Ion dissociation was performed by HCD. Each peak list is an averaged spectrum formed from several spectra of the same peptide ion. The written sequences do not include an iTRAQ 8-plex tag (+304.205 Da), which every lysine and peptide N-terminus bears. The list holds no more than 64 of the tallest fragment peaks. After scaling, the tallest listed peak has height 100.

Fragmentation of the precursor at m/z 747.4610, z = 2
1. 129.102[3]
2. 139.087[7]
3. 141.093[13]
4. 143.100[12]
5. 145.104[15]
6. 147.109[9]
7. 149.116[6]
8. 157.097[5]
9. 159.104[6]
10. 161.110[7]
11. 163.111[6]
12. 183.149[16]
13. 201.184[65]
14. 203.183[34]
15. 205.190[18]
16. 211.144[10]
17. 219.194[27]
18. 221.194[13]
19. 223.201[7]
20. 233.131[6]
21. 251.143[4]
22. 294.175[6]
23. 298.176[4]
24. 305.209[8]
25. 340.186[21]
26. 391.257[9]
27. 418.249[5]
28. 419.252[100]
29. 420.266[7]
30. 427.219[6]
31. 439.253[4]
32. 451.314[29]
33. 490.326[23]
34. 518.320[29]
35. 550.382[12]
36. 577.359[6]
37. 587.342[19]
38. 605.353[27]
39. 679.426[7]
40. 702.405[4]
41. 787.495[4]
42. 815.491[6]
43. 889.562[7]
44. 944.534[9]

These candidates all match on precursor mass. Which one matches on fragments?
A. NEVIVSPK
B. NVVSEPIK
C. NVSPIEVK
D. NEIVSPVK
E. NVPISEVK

C, namely NVSPIEVK.

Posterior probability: 99%
Fragment assignments:
451.314,y_1
550.382,y_2
679.426,y_3
889.562,y_5
419.252,b_1
518.320,b_2
605.353,b_3
702.405,b_4
815.491,b_5
944.534,b_6
587.342,b_3-H2O
391.257,a_1
490.326,a_2
577.359,a_3
787.495,a_5
183.149,internal-PI-CO
211.144,internal-PI
298.176,internal-SPI
340.186,internal-PIE
427.219,internal-SPIE
439.253,internal-PIEV
305.209,cleaved tag